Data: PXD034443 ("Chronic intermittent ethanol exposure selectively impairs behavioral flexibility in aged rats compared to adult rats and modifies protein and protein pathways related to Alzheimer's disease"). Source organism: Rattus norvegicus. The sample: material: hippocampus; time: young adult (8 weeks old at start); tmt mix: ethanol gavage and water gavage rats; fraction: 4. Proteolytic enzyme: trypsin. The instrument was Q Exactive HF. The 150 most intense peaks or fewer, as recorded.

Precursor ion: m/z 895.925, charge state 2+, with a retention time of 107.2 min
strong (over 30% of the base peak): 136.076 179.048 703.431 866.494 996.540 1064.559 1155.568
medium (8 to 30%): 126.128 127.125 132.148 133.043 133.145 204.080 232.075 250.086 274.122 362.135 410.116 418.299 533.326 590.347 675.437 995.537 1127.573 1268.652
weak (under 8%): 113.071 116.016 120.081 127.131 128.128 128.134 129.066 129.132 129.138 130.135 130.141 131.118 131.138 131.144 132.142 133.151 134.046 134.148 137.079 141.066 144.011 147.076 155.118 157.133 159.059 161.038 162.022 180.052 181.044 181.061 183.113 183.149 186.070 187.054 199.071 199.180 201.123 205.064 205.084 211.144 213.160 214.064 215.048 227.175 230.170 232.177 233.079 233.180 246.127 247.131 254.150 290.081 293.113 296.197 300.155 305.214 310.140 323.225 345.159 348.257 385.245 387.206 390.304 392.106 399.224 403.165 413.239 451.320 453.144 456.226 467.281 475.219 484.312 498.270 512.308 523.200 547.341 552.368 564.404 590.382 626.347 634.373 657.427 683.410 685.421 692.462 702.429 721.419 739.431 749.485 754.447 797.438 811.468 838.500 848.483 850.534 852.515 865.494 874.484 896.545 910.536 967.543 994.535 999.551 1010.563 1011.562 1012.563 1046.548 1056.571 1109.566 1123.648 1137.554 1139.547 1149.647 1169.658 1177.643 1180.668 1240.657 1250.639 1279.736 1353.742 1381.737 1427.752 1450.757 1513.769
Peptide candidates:
1) [TMTpro]-LDGLYEC[Carbamidomethyl]ILC[Carbamidomethyl]AC[Carbamidomethyl] - almost certain, 99%
Mods: a TMTpro tag on the N-terminus, carbamidomethylation on C7, carbamidomethylation on C10 and carbamidomethylation on C12
Formula: C70[13C]7H124N16[15N]2O24S3
Matched intensity: 72%
Cleavages seen: 11 of 11
Termini: one end was not made by the enzyme
What each peak is: 126.128: reporter; 127.125: reporter; 127.131: reporter; 128.128: reporter; 128.134: reporter; 129.132: reporter; 129.138: reporter; 130.135: reporter; 130.141: reporter; 131.138: reporter; 131.144: reporter; 132.142: reporter; 132.148: reporter; 133.043: immonium C(cam); 133.145: reporter; 133.151: reporter; 134.046: immonium C(cam) isotope; 134.148: reporter; 136.076: immonium Y; 137.079: immonium Y isotope; 161.038: y1-18; 179.048: y1; 180.052: y1 isotope; 199.180: internal IL-28; 227.175: internal IL; 232.075: y2-18; 233.079: y2-18 isotope; 246.127: internal C[Carbamidomethyl]I-28; 247.131: internal C[Carbamidomethyl]I-28 isotope; 250.086: y2; 274.122: internal C[Carbamidomethyl]I; 290.081: internal EC[Carbamidomethyl]; 293.113: internal YE; 305.214: tag ion; 345.159: internal LC[Carbamidomethyl]A; 387.206: internal C[Carbamidomethyl]IL; 390.304: a1; 392.106: y3-18; 403.165: internal EC[Carbamidomethyl]I; 410.116: y3; 418.299: b1; 453.144: internal YEC[Carbamidomethyl]; 523.200: y4; 533.326: b2; 590.347: b3; 675.437: a4; 685.421: b4-18; 703.431: b4; 838.500: a5; 848.483: b5-18; 866.494: b5; 967.543: a6; 995.537: b6; 1127.573: a7; 1137.554: b7-18; 1155.568: b7; 1240.657: a8; 1250.639: b8-18; 1268.652: b8; 1353.742: a9; 1381.737: b9